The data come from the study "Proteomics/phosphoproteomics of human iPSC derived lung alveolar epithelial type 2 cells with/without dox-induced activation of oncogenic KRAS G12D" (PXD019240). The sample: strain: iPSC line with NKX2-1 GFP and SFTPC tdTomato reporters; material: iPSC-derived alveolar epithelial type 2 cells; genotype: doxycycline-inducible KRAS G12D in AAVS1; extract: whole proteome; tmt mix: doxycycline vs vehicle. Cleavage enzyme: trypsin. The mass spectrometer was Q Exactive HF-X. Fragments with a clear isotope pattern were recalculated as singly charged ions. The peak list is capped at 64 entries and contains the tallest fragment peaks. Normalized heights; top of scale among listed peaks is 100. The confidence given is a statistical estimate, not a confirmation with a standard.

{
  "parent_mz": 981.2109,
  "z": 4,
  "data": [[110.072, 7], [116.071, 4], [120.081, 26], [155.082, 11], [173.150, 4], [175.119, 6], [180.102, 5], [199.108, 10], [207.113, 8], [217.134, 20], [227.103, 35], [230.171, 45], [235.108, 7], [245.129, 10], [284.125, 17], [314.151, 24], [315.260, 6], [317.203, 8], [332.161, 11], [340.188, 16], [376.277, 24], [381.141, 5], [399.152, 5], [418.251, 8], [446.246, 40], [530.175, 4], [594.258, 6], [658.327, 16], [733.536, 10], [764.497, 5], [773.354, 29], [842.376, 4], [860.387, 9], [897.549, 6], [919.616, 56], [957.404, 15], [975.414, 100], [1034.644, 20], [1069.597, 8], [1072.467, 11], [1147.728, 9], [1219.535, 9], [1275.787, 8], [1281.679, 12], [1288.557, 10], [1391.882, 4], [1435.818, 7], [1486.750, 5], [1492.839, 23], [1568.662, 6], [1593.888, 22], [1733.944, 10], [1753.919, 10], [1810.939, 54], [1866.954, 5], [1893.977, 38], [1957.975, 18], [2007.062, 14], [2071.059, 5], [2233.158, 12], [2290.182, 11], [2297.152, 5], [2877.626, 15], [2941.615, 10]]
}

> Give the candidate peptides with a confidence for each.
(+229.16)-SEPDDSDPFSFDGPEIM(+15.99)GC(+57.02)TGC(+57.02)QIDWK(+229.16)K(+229.16) [firm]

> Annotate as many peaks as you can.
376.277 y1
733.536 y2
919.616 y3
1034.644 y4
1147.728 y5
1275.787 y6
1435.818 y7
1492.839 y8
1593.888 y9
1753.919 y10
1810.939 y11
1957.975 y12
2071.059 y13
2297.152 y15
317.203 b1
446.246 b2
658.327 b4
773.354 b5
860.387 b6
975.414 b7
1072.467 b8
1219.535 b9
1568.662 b12
1893.977 y12-64
2007.062 y13-64
2233.158 y15-64
2290.182 y16-64
842.376 b6-18
957.404 b7-18
1288.557 b10-18
418.251 a2
155.082 int. GP
199.108 int. EP-28
207.113 int. FS-28
217.134 int. PF-28
227.103 int. EP
235.108 int. FS
245.129 int. PF
284.125 int. GPE
314.151 int. PFS-18
332.161 int. PFS
340.188 int. PEI
399.152 int. DGPE
530.175 int. PDDSD
594.258 int. PFSFD
120.081 imm F
230.171 cleaved tag